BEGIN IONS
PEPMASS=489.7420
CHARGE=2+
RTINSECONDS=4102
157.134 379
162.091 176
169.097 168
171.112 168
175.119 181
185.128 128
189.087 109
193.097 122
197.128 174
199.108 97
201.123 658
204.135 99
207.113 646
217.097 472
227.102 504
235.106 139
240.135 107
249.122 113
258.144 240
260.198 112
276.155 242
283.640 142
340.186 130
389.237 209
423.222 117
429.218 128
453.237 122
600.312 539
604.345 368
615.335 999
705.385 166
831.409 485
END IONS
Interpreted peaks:
199.108	internal EP-CO
207.113	a2
217.097	b2-H2O
227.102	internal EP
235.106	b2
258.144	y2-H2O
276.155	y2
340.186	internal PEI
389.237	y3
615.335	y5
831.409	y7
Hits:
  FSEPEIEK 0.99
Modifications: none | Elemental formula: C44H67N9O16 | Precursor mass error: -1.2 ppm | Explained intensity: 49% | Bonds covered: 5 of 7 | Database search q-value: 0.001 | Protein match: Probable glycosyltransferase WbpH (wbpH, G3XD85) | Taxon: Pseudomonas aeruginosa | Observed mass: 977.469 Da

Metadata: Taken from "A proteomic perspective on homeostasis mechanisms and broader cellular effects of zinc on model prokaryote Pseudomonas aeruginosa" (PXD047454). Species: Pseudomonas aeruginosa PAO1. Sample conditions: material: cells; medium: M9 minimal medium; time: 16 h (mid-log phase). Protease used: trypsin. Instrument of acquisition: Q Exactive.